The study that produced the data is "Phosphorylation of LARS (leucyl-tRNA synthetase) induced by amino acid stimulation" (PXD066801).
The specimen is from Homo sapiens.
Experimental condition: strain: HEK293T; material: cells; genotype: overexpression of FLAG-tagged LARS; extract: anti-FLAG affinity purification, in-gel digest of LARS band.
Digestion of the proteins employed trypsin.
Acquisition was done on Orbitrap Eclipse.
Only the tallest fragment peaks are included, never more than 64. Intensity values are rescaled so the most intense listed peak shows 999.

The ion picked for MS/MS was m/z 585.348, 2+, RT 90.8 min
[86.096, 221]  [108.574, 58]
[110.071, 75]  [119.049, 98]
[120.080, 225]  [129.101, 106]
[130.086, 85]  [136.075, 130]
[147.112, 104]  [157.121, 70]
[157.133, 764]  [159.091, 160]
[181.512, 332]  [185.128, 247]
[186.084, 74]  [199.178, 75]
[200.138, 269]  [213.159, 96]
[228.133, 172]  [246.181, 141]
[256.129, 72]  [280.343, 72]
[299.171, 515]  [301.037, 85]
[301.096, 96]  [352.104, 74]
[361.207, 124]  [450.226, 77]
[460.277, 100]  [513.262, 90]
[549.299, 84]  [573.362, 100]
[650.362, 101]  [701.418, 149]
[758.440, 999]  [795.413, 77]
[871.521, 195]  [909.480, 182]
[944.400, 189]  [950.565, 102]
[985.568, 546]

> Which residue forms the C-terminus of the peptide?
Lysine, symbol K.

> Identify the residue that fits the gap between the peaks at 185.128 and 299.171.
The spacing comes out at 114.043. That corresponds to asparagine (N), residue mass 114.043.

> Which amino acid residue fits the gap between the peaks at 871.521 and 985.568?
The spacing of 114.047 matches asparagine (N), whose residue mass is 114.043.

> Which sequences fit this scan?
AINIGQLVDVK
Certainty: confident
Not ruled out: none

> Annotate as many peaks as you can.
y7 = 758.440; a2 = 157.133; y9 = 985.568; b3 = 299.171; int IN-28 = 200.138; b2 = 185.128; Imm-L/I = 86.096; y8 = 871.521; int IN = 228.133; y6 = 701.418; y2 = 246.181; y3 = 361.207; y1-18 = 129.101; y1 = 147.112; y4 = 460.277; y5 = 573.362; int LV = 213.159; y1-17 = 130.086

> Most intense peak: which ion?
m/z 758.440 represents y7, namely the last 7 residues (GQLVDVK), charge 1+.

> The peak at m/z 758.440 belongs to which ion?
The annotation at m/z 758.440 is y7, which stands for the last 7 residues (GQLVDVK), charge 1+.

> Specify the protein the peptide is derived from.
Protein RRP5 homolog (PDCD11, Q14690), residues 632 to 642.

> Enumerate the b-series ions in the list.
b2 and b3.